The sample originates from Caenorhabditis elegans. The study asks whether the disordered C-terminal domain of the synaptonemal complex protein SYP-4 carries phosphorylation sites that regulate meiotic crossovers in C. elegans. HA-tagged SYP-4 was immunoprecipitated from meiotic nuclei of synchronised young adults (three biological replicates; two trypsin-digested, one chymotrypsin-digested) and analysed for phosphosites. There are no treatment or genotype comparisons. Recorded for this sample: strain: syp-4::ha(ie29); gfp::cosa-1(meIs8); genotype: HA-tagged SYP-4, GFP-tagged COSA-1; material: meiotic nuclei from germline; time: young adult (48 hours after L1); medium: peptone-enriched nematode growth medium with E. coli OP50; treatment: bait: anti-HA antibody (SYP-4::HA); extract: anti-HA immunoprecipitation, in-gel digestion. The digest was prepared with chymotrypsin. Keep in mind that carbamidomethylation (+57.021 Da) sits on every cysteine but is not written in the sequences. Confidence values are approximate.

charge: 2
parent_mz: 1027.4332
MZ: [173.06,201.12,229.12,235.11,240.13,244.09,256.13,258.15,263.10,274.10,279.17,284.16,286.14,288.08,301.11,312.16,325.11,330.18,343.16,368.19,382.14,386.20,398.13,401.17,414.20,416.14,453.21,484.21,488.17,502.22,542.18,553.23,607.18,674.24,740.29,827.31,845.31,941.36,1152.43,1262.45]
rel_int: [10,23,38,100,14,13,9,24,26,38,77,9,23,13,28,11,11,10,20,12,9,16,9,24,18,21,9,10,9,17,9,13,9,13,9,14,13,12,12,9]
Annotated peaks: 279.17 -> y2 +FL | 173.06 -> b2 +DG | 286.14 -> b3 +I | 343.16 -> b4 +G | 414.20 -> b5 +A | 453.21 -> b6-18 | 740.29 -> b9-18 | 827.31 -> b10-18 | 941.36 -> b11-18 | 258.15 -> a3 | 386.20 -> a5 | 244.09 -> int(AGD) | 274.10 -> int(TGD) | 288.08 -> int(GDD) | 301.11 -> int(GAGD) | 401.17 -> int(GDLD)
First choice: DGIGAGDDGSNNGGSTGDLDFL
Posterior probability: 90%
Also possible: -
Molecular formula: C82H124N24O38 | Calculated monoisotopic mass: 2052.8508 Da | Mass error: +0.5 ppm | Intensity explained: 46% | Bond coverage: 5 of 21 | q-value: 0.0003 | Protein's organism: Caenorhabditis elegans | Observed mass: 2052.852 Da